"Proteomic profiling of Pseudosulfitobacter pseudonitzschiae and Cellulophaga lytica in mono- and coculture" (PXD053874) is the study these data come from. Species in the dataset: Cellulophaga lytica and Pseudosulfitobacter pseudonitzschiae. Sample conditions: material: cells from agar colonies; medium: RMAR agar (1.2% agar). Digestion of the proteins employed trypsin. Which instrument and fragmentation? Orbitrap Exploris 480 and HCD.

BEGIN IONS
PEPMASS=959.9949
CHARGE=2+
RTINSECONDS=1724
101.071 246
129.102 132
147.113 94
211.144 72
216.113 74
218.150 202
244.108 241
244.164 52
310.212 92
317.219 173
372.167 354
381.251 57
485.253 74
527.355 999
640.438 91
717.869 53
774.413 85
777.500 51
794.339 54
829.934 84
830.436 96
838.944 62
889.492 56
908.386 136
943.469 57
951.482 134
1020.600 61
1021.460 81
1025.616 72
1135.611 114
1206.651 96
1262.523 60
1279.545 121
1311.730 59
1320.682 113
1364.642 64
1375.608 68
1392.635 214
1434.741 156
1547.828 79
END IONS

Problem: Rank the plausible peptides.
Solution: GWQLNNADENHIPIVAK
Reliability: 99%

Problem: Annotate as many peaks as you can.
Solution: 147.113: y1; 218.150: y2; 317.219: y3; 527.355: y5; 640.438: y6; 777.500: y7; 1135.611: y10; 1206.651: y11; 1320.682: y12; 1434.741: y13; 717.869: y13++; 1547.828: y14; 774.413: y14++; 244.108: b2; 372.167: b3; 485.253: b4; 1279.545: b11; 1392.635: b12; 129.102: y1-H2O; 829.934: y15-NH3++; 1262.523: b11-NH3; 1375.608: b12-NH3; 216.113: a2; 1364.642: a12; 951.482: p-NH3++; 211.144: internal-IP; 310.212: internal-PIV; 381.251: internal-PIVA; 101.071: Q immonium; 830.436: y15-NH3++ 13C

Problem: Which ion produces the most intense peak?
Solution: That peak, m/z 527.355, is y5: the last 5 residues (PIVAK), charge 1+.

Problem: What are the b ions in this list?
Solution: b2, b3, b4, b11 and b12.